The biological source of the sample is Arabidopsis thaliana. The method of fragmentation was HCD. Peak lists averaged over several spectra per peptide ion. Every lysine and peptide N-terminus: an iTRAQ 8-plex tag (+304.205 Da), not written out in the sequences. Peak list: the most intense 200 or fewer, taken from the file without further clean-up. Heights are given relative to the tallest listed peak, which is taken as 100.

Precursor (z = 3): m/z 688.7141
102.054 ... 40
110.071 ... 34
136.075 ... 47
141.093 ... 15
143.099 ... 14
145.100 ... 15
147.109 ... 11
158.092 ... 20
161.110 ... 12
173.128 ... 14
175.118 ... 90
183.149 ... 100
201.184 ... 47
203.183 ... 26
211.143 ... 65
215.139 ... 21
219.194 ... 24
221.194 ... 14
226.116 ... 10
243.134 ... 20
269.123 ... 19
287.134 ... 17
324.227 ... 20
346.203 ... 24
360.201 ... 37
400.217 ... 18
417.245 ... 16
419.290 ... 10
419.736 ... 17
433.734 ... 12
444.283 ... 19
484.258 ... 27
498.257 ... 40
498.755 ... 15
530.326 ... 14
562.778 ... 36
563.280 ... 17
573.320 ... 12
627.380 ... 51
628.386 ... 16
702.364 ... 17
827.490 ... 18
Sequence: REEFEEISIPILER (almost certain, 99%)
Modifications: only the fixed ones
Elemental formula: C85[13C]7H150N23[15N]O29
Monoisotopic mass: 2063.1206 Da
Share of listed intensity explained: 46%
Assigned peaks: 175.118 (y1) | 417.245 (y3) | 530.326 (y4) | 627.380 (y5) | 827.490 (y7) | 360.201 (b3(2+)) | 433.734 (b4(2+)) | 498.257 (b5(2+)) | 562.778 (b6(2+)) | 158.092 (y1-NH3) | 287.134 (y2-NH3) | 400.217 (y3-NH3) | 573.320 (b2-NH3) | 702.364 (b3-NH3) | 324.227 (internal-IPI) | 102.054 (immonium E) | 498.755 (b5(2+)+i) | 563.280 (b6(2+)+i) | 628.386 (y5+i)